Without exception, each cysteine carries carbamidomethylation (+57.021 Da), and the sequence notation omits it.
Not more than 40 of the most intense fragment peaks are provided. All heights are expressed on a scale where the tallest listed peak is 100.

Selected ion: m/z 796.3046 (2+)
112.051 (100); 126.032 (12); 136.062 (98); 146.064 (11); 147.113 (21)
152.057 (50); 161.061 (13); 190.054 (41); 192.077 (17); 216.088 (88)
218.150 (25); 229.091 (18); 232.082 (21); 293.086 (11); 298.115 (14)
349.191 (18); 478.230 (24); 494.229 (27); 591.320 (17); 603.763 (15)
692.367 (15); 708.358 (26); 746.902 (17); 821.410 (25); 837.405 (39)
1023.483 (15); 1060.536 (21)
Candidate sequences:
1. (+42.01)-M(+15.99)NNS(+79.97)GEETIEMAK	very high
Modified residues: acetylation on the N-terminus, oxidation on M1 and phosphorylation on S4
Mass error: +0.2 ppm
Explained intensity: 23%
Backbone bonds with an ion: 8 of 12
Measured neutral mass: 1590.595 Da
Residues whose order the peaks leave open: N2-E6
Peak labels: y1 (147.113), b1 (190.054), y2 (218.150), y3 (349.191), y4 (478.230), y5 (591.320), y6 (692.367), y7 (821.410)

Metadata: Organism of origin: Exaiptasia diaphana. Sample conditions: material: whole anemones; extract: TiO2 phosphopeptide enrichment after high pH fractionation. Enzyme used for proteolysis: trypsin. Where isotope peaks gave a fragment's charge, it was converted to its singly charged m/z.